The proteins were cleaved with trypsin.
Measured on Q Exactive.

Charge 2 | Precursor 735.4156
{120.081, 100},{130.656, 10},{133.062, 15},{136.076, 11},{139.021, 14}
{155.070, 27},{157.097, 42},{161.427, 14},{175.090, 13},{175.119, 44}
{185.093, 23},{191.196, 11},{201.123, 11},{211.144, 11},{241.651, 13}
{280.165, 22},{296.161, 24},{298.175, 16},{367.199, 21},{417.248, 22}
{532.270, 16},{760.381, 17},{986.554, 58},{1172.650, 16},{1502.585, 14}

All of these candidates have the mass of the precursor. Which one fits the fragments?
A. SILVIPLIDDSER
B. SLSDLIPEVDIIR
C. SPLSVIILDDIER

(C)
Matched b and y ions per candidate: 2 for A, 2 for B and 8 for C.

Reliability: confident
Fragment ions: a2 (157.10), y1 (175.12), b2 (185.09), int LS (201.12), int PL (211.14), b3-H2O (280.17), b3 (298.18), b4-H2O (367.20), y3 (417.25), y4 (532.27), y6 (760.38), y8 (986.55), y10 (1172.65)